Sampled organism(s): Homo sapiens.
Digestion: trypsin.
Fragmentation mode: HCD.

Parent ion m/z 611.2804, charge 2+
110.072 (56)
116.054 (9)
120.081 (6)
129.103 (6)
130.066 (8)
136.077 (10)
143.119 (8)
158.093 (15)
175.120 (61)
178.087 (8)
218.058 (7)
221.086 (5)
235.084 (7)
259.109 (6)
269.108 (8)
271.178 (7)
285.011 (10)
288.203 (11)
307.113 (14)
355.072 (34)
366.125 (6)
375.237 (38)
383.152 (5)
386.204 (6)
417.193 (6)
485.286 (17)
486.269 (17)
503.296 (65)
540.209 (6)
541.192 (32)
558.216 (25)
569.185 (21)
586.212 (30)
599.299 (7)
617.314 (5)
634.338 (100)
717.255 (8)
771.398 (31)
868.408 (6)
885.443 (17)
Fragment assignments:
m/z 110.072: imm(H)
m/z 136.077: imm(Y)
m/z 158.093: y1-NH3
m/z 175.120: y1
m/z 178.087: a1
m/z 269.108: internal-HM
m/z 271.178: y2-NH3
m/z 288.203: y2
m/z 375.237: y3
m/z 383.152: internal-MNH
m/z 386.204: y6++
m/z 485.286: y4-H2O
m/z 486.269: y4-NH3
m/z 503.296: y4
m/z 617.314: y5-NH3
m/z 634.338: y5
m/z 771.398: y6
m/z 868.408: y7-NH3
m/z 885.443: y7
Proposed peptides:
  [Acetyl]-YMNHMQSLR (near certain)
Elemental formula: C51H80N16O15S2; Mass error: +2.6 ppm; Matched intensity: 65%; Source protein: E3 ubiquitin-protein ligase ARIH1 (ARIH1, Q9Y4X5); Position in protein: 421-429; Organism: Homo sapiens